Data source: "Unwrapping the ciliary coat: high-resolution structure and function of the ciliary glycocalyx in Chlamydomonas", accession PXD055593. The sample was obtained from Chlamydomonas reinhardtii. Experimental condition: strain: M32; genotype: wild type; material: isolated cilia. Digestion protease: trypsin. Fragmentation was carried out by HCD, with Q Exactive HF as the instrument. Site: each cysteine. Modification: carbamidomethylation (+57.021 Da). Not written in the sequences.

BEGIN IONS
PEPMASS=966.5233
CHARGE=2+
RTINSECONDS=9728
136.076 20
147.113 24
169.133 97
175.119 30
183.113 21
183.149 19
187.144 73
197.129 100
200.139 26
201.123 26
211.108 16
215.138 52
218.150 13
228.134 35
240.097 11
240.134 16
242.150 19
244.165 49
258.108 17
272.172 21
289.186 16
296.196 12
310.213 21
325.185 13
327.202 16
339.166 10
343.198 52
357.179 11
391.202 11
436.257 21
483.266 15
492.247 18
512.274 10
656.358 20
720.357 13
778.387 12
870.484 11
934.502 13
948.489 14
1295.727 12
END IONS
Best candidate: TLQVQESIVTILDTM[Oxidation]PK - 99%
Modified residues: oxidation on M15 | Elemental formula: C84H146N20O29S | Explained intensity: 62% | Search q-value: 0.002 | Measured neutral mass: 1931.032 Da
Peak annotations: 147.113 is y_1, 183.113 is int. SI-H2O, 187.144 is a_2, 197.129 is b_2-H2O, 200.139 is int. QV-CO, 201.123 is int. SI, 215.138 is b_2, 228.134 is int. QV, 240.097 is int. QE-H2O, 242.150 is int. LQ, 244.165 is y_2, 258.108 is int. QE, 325.185 is b_3-H2O, 327.202 is y_3-CH4SO, 339.166 is int. VQE-H2O, 343.198 is b_3, 357.179 is int. VQE, 391.202 is y_3, 492.247 is y_4, 656.358 is y_6-CH4SO, 720.357 is y_6, 934.502 is y_8